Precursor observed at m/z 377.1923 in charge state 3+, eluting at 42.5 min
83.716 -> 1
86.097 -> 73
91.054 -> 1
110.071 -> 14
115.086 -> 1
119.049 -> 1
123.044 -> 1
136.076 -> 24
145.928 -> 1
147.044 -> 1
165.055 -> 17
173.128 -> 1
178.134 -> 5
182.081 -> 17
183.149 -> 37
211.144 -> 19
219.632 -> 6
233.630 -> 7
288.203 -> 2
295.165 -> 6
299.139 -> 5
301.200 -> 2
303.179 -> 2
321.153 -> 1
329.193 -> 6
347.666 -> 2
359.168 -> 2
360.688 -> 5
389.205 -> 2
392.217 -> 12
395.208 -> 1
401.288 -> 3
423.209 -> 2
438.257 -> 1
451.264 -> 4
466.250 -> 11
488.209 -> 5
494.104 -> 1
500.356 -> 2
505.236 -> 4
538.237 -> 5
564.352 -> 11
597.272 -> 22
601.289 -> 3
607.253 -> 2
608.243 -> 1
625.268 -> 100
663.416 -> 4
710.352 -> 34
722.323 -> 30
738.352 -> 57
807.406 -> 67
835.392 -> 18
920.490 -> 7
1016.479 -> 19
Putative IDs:
1. LSDREHPLY [likely, 75%]
2. SDREHPLYL [unlikely, 25%]
Different peptides fit this precursor.
Measured neutral mass: 1128.555 Da
Ion assignments for the first candidate:
83.716 -> 1 [unknown]
86.097 -> 73 [imm L/I]
91.054 -> 1 [unknown]
110.071 -> 14 [imm H]
115.086 -> 1 [unknown]
119.049 -> 1 [unknown]
123.044 -> 1 [unknown]
136.076 -> 24 [imm Y]
145.928 -> 1 [unknown]
147.044 -> 1 [unknown]
165.055 -> 17 [unknown]
173.128 -> 1 [a2]
178.134 -> 5 [unknown]
182.081 -> 17 [y1]
183.149 -> 37 [unknown]
211.144 -> 19 [unknown]
219.632 -> 6 [unknown]
233.630 -> 7 [unknown]
288.203 -> 2 [unknown]
295.165 -> 6 [y2]
299.139 -> 5 [unknown]
301.200 -> 2 [unknown]
303.179 -> 2 [unknown]
321.153 -> 1 [unknown]
329.193 -> 6 [unknown]
347.666 -> 2 [unknown]
359.168 -> 2 [int(SDR)]
360.688 -> 5 [unknown]
389.205 -> 2 [unknown]
392.217 -> 12 [y3]
395.208 -> 1 [unknown]
401.288 -> 3 [unknown]
423.209 -> 2 [int(REH)]
438.257 -> 1 [unknown]
451.264 -> 4 [unknown]
466.250 -> 11 [unknown]
488.209 -> 5 [int(SDRE)]
494.104 -> 1 [unknown]
500.356 -> 2 [unknown]
505.236 -> 4 [unknown]
538.237 -> 5 [int(DREH)]
564.352 -> 11 [unknown]
597.272 -> 22 [unknown]
601.289 -> 3 [b5]
607.253 -> 2 [unknown]
608.243 -> 1 [unknown]
625.268 -> 100 [unknown]
663.416 -> 4 [unknown]
710.352 -> 34 [a6]
722.323 -> 30 [unknown]
738.352 -> 57 [b6]
807.406 -> 67 [unknown]
835.392 -> 18 [unknown]
920.490 -> 7 [unknown]
1016.479 -> 19 [y8]
Probably mixed in: RTAHVILRY/3 at m/z 376.89, with 329.193 = b3, 451.264 = y3, 466.250 = b4, 564.352 = y4, 663.416 = y5

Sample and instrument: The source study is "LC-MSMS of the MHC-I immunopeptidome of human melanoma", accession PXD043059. The analysed material came from Homo sapiens. Experimental condition: extract: MHC class I immunoprecipitated peptides. Peptides analyzed as is, no protease digest. The mass spectrometer used for acquisition was orbitrap.